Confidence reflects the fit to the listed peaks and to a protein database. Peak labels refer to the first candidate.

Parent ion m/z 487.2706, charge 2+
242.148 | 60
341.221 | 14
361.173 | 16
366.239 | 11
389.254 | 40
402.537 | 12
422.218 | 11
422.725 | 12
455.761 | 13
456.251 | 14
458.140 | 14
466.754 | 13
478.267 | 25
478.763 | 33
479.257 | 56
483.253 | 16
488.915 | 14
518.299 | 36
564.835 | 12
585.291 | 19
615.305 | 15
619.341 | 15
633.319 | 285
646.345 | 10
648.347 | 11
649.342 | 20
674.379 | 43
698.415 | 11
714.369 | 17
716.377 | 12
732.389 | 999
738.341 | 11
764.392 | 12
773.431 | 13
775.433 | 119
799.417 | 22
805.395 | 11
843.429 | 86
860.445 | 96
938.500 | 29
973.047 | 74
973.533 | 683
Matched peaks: b2 at 242.148 | b3 at 341.221 | y2 at 389.254 | y6-NH3++ at 422.218 | b4 at 456.251 | p-H2O++ at 478.267 | p-NH3++ at 478.763 | y3 at 518.299 | b5 at 585.291 | y4-H2O at 615.305 | y4 at 633.319 | y5-H2O at 714.369 | y5 at 732.389 | b6 at 799.417 | y6-NH3 at 843.429 | y6 at 860.445 | p at 973.533
Top hit: LQVDEK[+86.0368]R (0.90)
Monoisotopic mass: 972.5240 Da | Error: +2.7 ppm | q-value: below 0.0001 | From protein: Peroxisomal membrane protein PMP34 (Slc25a17, O70579) | Precursor neutral mass: 972.527 Da | Order not shown by the fragments: none

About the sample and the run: Sample from Mus musculus. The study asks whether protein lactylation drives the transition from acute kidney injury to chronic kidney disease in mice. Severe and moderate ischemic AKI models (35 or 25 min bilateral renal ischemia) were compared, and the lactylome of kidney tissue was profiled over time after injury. Sample conditions: material: kidney. Cleavage enzyme: trypsin. Instrument = timsTOF Pro. Multiply charged fragments may be listed at their singly charged m/z, since the data were charge-deconvoluted.